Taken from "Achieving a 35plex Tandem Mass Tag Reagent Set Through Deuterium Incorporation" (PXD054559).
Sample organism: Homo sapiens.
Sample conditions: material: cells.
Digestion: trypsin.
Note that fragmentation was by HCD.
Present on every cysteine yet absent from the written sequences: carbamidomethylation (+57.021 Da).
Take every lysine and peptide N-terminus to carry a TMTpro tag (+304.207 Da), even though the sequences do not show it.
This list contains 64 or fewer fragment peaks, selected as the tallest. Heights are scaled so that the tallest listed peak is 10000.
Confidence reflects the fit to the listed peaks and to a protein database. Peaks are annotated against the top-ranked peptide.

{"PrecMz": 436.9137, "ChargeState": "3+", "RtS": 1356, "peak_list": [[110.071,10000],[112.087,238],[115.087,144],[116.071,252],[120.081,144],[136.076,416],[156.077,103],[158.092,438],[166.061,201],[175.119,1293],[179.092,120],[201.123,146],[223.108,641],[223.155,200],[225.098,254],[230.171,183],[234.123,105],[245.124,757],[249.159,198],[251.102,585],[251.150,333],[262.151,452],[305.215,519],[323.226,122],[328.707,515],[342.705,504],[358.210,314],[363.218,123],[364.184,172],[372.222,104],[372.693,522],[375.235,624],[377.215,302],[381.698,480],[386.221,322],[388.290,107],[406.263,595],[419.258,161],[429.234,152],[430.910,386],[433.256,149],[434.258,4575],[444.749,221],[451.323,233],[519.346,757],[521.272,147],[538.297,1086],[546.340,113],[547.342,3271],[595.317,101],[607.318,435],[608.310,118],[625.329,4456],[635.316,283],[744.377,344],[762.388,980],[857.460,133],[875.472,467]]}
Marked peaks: 110.071 Imm-H, 112.087 Imm-R-NH3, 136.076 Imm-Y, 158.092 y1-NH3, 175.119 y1, 201.123 internal LS, 223.108 internal SY-CO, 223.155 internal LH-CO, 225.098 internal HS, 245.124 y2-NH3, 251.102 internal SY, 251.150 internal LH, 262.151 y2, 305.215 tag ion, 342.705 b3^2+, 358.210 y3-NH3, 364.184 internal SYL, 372.693 y6-H2O^2+, 375.235 y3, 377.215 b4-H2O^2+, 381.698 y6^2+, 386.221 b4^2+, 406.263 a1, 429.234 y7-H2O^2+, 430.910 precursor-H2O^3+, 434.258 b1, 519.346 a2, 521.272 y4-NH3, 538.297 y4, 547.342 b2, 607.318 y5-H2O, 608.310 y5-NH3, 625.329 y5, 744.377 y6-H2O, 762.388 y6, 857.460 y7-H2O, 875.472 y7
Peptide: ELHSYLSR
P(correct): 99%
Competing matches: none close
Monoisotopic mass: 1307.7158 Da; Precursor mass error: +2.6 ppm; Share of listed intensity explained: 91%; Bonds covered: 7 of 7; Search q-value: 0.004; Source protein: E3 ubiquitin-protein ligase CHIP (STUB1, Q9UNE7); Species: Homo sapiens; Residues whose order the peaks leave open: none